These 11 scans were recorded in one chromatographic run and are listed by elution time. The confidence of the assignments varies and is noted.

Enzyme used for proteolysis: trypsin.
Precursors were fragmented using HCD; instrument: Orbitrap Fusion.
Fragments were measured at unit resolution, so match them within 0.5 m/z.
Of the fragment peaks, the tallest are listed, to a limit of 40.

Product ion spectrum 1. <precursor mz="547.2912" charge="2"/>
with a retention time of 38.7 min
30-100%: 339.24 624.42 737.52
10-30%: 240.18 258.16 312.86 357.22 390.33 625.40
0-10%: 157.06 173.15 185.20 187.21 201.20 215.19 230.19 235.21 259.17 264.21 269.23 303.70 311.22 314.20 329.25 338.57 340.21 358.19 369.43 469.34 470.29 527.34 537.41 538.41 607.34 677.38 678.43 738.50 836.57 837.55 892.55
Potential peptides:
* (fo)-GATVLPHGTGR - 80%
* another sequence or form - 20%
Peak annotations: 624.42: y6; 339.24: b4-18; 737.52: y7; 625.40: y6+i; 357.22: b4; 240.18: b3-18; 312.86: y6^2; 258.16: b3; 390.33: y4; 369.43: y7^2; 836.57: y8; 738.50: y7+i; 527.34: y5; 264.21: y5^2; 358.19: b4+i; 538.41: prec-18^2; 470.29: b5; 607.34: y6-17; 230.19: a3; 837.55: y8+i; 469.34: y9^2; 157.06: b2; 215.19: y2-17; 329.25: a4

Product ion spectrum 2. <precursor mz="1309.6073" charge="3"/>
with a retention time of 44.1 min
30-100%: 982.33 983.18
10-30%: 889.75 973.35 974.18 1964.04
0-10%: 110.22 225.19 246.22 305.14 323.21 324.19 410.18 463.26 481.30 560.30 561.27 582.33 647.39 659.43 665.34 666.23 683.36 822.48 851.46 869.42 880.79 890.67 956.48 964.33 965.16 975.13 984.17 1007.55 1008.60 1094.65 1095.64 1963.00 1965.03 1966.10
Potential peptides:
* DTIRGFKGIMEGEYDHLPEQAFYM(ox)VGSIEEAVEK, carrying a sodium ion in place of a proton (+21.982 Da) at an undetermined site - 40%
* another sequence or form - 60%
Peak annotations: 982.33: b17^2 or b25^3; 973.35: b17-18^2 or b17-17^2; 1964.04: b17+i; 1963.00: b17; 560.30: b10^2; 110.22: H immonium; 822.48: y7-17

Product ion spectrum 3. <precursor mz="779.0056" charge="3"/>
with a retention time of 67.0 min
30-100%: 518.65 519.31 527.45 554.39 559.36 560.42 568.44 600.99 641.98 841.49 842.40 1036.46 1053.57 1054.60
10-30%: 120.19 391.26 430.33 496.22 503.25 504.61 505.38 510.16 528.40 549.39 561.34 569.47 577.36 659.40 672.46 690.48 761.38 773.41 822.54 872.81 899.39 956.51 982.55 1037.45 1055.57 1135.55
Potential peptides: none found

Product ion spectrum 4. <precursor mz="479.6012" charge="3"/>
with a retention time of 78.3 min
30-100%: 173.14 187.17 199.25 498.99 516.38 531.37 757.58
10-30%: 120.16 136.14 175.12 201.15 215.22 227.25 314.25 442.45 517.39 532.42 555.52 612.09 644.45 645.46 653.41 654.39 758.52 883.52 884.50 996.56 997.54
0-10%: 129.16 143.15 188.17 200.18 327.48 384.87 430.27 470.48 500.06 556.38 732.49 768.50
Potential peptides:
* TILLIDDHPMLR - 99%
Peak annotations: 187.17: a2; 498.99: y8^2; 516.38: y4; 883.52: y7; 653.41: y5; 555.52: y9^2; 215.22: b2; 996.56: y8; 175.12: y1; 612.09: y10^2; 997.54: y8+i; 442.45: y7^2; 517.39: y4+i; 654.39: y5+i; 884.50: y7+i; 384.87: y6^2; 768.50: y6

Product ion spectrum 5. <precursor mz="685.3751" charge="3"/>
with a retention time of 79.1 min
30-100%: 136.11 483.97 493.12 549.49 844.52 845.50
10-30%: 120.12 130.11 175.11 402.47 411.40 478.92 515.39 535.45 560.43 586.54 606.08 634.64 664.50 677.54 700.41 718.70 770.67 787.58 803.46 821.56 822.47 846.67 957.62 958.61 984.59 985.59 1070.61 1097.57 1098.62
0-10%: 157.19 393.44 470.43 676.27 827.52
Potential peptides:
* HRPDITTYLLGSNAAAVVR - 99%
Peak annotations: 844.52: y9; 493.12: b8^2; 136.11: Y immonium; 845.50: y9+i; 549.49: b9^2; 957.62: y10; 984.59: b8; 1097.57: b9; 787.58: y8; 515.39: y5; 411.40: b7^2; 958.61: y10+i; 803.46: b7-18; 821.56: b7; 985.59: b8+i; 770.67: b14^2; 718.70: y14^2; 634.64: b11^2; 586.54: y6; 700.41: y7; 606.08: b10^2; 1098.62: b9+i; 175.11: y1; 1070.61: y11; 827.52: y9-17; 470.43: y10-18^2; 157.19: y1-18

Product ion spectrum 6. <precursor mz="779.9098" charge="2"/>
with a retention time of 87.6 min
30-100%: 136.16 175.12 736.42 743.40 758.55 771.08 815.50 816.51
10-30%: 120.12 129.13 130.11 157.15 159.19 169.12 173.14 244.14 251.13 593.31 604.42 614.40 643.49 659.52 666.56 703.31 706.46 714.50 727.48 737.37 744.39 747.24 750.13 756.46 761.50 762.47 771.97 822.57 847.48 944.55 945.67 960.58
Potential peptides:
* RFIALVDEFYER isolated at M+1 - 50%
* another sequence or form - 50%
Peak annotations: 743.40: y5; 136.16: Y immonium; 175.12: y1; 815.50: b7; 744.39: y5+i; 120.12: F immonium; 614.40: y4; 129.13: a1; 944.55: b8; 157.15: y1-18

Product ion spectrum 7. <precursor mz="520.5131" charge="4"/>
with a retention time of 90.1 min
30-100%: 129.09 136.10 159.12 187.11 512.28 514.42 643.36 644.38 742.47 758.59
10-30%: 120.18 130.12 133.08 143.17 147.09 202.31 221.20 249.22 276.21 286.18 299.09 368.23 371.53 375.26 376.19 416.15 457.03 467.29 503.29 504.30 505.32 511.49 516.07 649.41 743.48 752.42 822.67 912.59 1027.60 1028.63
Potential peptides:
* DATFKPDYLDGLVMHVEK isolated at M+1 - 99%
Peak annotations: 159.12: a2; 129.09: y1-18; 643.36: y5; 187.11: b2; 742.47: y6; 136.10: Y immonium; 512.28: y4; 514.42: y9^2; 758.59: y13^2; 743.48: y6+i; 457.03: y8^2; 375.26: y3; 505.32: y9-18^2; 912.59: y8; 120.18: F immonium; 276.21: y2; 516.07: prec-18^4; 822.67: y14^2; 1027.60: y9; 147.09: y1

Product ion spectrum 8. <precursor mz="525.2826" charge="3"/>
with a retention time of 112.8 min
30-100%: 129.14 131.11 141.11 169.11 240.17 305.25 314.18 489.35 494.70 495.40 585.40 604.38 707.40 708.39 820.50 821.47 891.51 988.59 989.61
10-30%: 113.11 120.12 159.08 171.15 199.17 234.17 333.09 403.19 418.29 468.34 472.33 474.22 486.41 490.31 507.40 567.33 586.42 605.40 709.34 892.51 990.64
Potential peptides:
* GTVVDIPALCDALASK isolated at M+1 - 90%
Peak annotations: 707.40: y7; 988.59: y10; 604.38: y6; 820.50: y8; 240.17: b3-18; 891.51: y9; 494.70: y10^2; 489.35: y5; 305.25: y3; 129.14: y1-18; 141.11: b2-18; 585.40: b6; 131.11: a2; 159.08: b2; 567.33: b6-18; 234.17: y2; 892.51: y9+i; 605.40: y6+i; 472.33: b5; 418.29: y4

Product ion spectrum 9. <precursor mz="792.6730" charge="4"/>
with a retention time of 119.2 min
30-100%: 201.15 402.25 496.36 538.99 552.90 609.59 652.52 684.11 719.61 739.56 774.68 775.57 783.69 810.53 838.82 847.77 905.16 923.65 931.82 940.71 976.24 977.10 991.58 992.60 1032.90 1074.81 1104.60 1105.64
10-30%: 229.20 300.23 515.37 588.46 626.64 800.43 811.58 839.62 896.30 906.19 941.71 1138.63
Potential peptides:
* GN(deam)GVNQHVLAILAADQQADLSQLASHIGGLR - 35%
* GNGVN(deam)QHVLAILAADQQADLSQLASHIGGLR - 35%
* GNGVNQ(deam)HVLAILAADQQADLSQLASHIGGLR - 10%
* another sequence or form - 20%
Positional isomers that this scan does not fully resolve.
Peak annotations, assuming the first: 976.24: y19^2; 905.16: y17^2; 991.58: b10; 940.71: y18^2; 719.61: y14^2; 1104.60: b11; 783.69: y15^2; 552.90: b11^2; 810.53: y8; 684.11: y13^2; 739.56: y7; 923.65: y9; 992.60: b10+i; 1105.64: b11+i; 496.36: b10^2; 609.59: b12^2; 847.77: y16^2; 1032.90: y20^2; 402.25: y4; 652.52: y6; 626.64: y12^2; 515.37: y5; 811.58: y8+i; 896.30: y17-18^2; 1138.63: y11

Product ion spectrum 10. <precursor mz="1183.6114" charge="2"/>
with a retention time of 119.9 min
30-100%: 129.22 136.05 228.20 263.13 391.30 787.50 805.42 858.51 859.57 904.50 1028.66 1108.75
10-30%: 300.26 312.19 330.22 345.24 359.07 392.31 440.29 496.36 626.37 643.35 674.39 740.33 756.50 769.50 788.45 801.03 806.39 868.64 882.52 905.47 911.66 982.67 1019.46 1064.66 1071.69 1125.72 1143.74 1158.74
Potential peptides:
* DTLTDKIAGLDVGADDYLVKPF - 99%
Peak annotations: 263.13: y2; 787.50: b7; 391.30: y3; 858.51: b8; 1028.66: b10; 136.05: Y immonium; 788.45: b7+i; 801.03: b16^2; 882.52: b17^2; 769.50: b7-18; 312.19: b3-18; 1125.72: b11-18; 1143.74: b11; 330.22: b3; 674.39: b6

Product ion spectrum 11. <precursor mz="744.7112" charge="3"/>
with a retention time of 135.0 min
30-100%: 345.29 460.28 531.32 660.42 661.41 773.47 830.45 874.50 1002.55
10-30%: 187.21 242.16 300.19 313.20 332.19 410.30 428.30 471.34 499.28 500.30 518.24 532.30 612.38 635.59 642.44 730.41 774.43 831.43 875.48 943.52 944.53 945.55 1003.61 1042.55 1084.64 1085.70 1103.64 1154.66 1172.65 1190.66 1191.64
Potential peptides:
* AGLADAICDLVSTGATLEAN[+0.9840]GLR - 90%
Peak annotations: 660.42: y6; 531.32: y5; 345.29: y3; 773.47: y7; 874.50: y8; 1002.55: y10; 460.28: y4; 830.45: b9; 661.41: y6+i; 242.16: b3; 943.52: b10; 499.28: b6; 875.48: y8+i; 1003.61: y10+i; 945.55: y9; 612.38: b7; 774.43: y7+i; 428.30: b5; 313.20: b4; 532.30: y5+i; 1190.66: y12; 1172.65: y12-18; 1103.64: y11; 1191.64: y12+i; 1042.55: b11; 831.43: b9+i; 635.59: b14-18^2; 730.41: b16^2; 410.30: b5-18; 471.34: a6; 642.44: y6-18